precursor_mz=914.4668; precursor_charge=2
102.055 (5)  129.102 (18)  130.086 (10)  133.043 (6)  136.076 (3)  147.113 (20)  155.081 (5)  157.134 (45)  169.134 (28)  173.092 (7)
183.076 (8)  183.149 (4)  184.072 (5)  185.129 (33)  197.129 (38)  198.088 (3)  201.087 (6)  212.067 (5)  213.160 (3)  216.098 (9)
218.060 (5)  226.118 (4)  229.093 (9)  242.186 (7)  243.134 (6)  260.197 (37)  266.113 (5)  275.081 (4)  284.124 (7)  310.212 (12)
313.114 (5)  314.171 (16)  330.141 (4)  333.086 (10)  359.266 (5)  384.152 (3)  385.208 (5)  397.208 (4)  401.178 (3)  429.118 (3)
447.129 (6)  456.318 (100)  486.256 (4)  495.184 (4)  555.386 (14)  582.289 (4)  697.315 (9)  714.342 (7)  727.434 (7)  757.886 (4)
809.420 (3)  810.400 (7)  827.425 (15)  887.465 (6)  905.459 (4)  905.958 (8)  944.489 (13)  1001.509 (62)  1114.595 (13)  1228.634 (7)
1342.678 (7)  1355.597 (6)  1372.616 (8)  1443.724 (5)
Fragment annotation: 147.113 [y1 +K], 260.197 [y2 +L], 359.266 [y3 +V], 456.318 [y4 +P], 555.386 [y5 +V], 727.434 [y7 +GD], 887.465 [y8 +C(+57.02)], 944.489 [y9 +G], 1001.509 [y10 +G], 1114.595 [y11 +I], 1228.634 [y12 +N], 1342.678 [y13 +N], 1443.724 [y14 +T], 757.886 [y15++ +A], 185.129 [b2 +AL], 314.171 [b3 +E], 385.208 [b4 +A], 486.256 [b5 +T], 714.342 [b7 +NN], 827.425 [b8 +I], 1372.616 [b14], 129.102 [y1-H2O], 130.086 [y1-NH3], 242.186 [y2-H2O], 582.289 [b6-H2O], 697.315 [b7-NH3], 809.420 [b8-H2O], 810.400 [b8-NH3], 1355.597 [b14-NH3], 157.134 [a2], 905.459 [parent-H2O++], 905.958 [parent-NH3++], 155.081 [int. AT-H2O], 169.134 [int. VP-CO], 173.092 [int. AT], 183.076 [int. EA-H2O], 197.129 [int. VP], 198.088 [int. TN-H2O], 201.087 [int. EA], 213.160 [int. VL], 216.098 [int. TN], 218.060 [int. GC(+57.02)], 229.093 [int. NN], 243.134 [int. LE], 275.081 [int. GGC(+57.02)], 310.212 [int. PVL], 330.141 [int. TNN], 333.086 [int. C(+57.02)GD], 401.178 [int. ATNN], 102.055 [imm. E], 133.043 [imm. C(cam)]
Best hit: ALEATNNIGGC(+57.02)GDVPVLK
Estimated confidence: 0.99
Alternative assignments: none
Chemical formula: C77H130N22O27S; Theoretical neutral mass: 1826.9196 Da; Precursor error: -0.3 ppm; Explained intensity: 92%; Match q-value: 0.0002; Observed mass: 1826.919 Da; Residues the ladder does not order: A1-L2, G12-D13

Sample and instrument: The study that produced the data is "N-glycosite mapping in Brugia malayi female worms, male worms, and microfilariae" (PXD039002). Sample species: Brugia malayi. Recorded for this sample: material: microfilariae; time: microfilariae; treatment: PNGase F deglycosylation in 18O water; extract: total tryptic peptides (no enrichment). Digestion was done with trypsin. Peptides were fragmented with HCD and the spectra were recorded on Q Exactive.